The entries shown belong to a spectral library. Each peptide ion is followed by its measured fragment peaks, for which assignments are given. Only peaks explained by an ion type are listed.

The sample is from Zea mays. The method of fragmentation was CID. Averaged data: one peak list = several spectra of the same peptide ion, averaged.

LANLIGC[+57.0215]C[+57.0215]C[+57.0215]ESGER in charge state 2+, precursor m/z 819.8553
299.169 24 b(3)
384.257 7 a(4)
412.248 72 b(4)
448.218 5 y(4)
497.337 11 a(5)
525.336 26 b(5)
614.217 14 y(10)^2
662.279 7 y(11)-NH3^2
670.767 5 y(11)^2
727.782 7 y(12)^2
737.275 16 y(6)
763.288 6 y(13)^2
810.866 13 p-H2O^2
811.339 10 p-NH3^2
897.313 8 y(7)
1057.343 11 y(8)
1097.341 7 y(9)-NH3
1114.356 100 y(9)
1163.501 6 a(10)
1191.531 11 b(10)
1227.450 18 y(10)
1228.434 14 y(10) 13C
Probability: 0.99

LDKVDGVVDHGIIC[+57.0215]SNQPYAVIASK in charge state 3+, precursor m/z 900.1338
418.263 27 y(4)
517.332 21 y(5)
568.282 65 b(11)^2
571.298 56 b(5)
624.828 87 b(12)^2
669.317 26 y(12)^2
681.366 91 b(13)^2
725.854 26 y(13)^2
761.381 21 b(14)^2
761.885 33 b(14)^2 13C
804.893 27 b(15)^2
805.398 52 b(15)^2 13C
805.888 29 b(15)^2 13C2
824.078 19 y(23)^3
848.468 100 y(8)
849.460 88 y(8) 13C
850.477 81 y(8) 13C2
861.926 22 b(16)^2
862.426 31 y(24)^3
870.949 30 y(16)-NH3^2
894.429 38 p-NH3^3
925.954 27 b(17)^2
1056.000 20 b(19)^2
1064.528 27 y(20)^2
1082.511 37 b(20)-H2O^2
1113.542 26 y(21)-NH3^2
1122.047 41 y(21)^2
1233.121 35 b(23)^2
Probability: 0.99